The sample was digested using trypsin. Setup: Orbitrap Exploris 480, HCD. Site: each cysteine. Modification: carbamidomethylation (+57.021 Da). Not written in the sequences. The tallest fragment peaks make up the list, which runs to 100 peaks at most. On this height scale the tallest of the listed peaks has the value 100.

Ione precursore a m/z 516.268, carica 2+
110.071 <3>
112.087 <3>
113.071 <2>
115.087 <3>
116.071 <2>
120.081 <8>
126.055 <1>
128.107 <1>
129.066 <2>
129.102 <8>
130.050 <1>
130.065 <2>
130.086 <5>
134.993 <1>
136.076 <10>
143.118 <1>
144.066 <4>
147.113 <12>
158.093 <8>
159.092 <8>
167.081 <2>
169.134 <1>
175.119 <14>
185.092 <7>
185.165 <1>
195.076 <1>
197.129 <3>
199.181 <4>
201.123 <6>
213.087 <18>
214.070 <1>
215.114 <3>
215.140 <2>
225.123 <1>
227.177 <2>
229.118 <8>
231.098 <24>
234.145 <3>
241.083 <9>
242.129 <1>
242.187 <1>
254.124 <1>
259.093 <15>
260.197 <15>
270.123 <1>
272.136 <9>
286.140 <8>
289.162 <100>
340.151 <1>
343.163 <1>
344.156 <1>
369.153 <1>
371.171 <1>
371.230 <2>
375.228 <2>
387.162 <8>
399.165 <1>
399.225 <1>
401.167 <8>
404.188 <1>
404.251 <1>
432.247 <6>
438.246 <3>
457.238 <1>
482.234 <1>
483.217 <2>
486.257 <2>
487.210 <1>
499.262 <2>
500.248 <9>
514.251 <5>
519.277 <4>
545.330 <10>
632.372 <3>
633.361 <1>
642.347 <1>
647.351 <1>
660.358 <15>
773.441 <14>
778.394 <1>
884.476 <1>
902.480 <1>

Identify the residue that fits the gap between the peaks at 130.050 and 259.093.
A residue mass of 129.043, that of glutamate (E), matches the observed gap of 129.043.

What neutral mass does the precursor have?
Take the m/z, subtract 1.00728, multiply what remains by 2, and you get 1030.521 Da.

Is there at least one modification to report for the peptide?
Yes, record acetylation on the N-terminus.

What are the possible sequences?
[Acetyl]-SEIDLGDIK
Posterior probability: 0.85

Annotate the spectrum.
147.113: y_1, 260.197: y_2, 375.228: y_3, 432.247: y_4, 545.330: y_5, 660.358: y_6, 773.441: y_7, 902.480: y_8, 130.050: b_1, 259.093: b_2, 129.102: y_1-H2O, 130.086: y_1-NH3, 242.187: y_2-H2O, 642.347: y_6-H2O, 884.476: y_8-H2O, 241.083: b_2-H2O, 231.098: a_2, 286.140: internal DLG, 399.225: internal IDLG, 401.167: internal DLGD

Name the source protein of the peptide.
Annexin (692381, Q9NL61), residues 283 to 291 (not unique: other genes encoding it, 2).

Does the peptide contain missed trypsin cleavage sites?
No, none.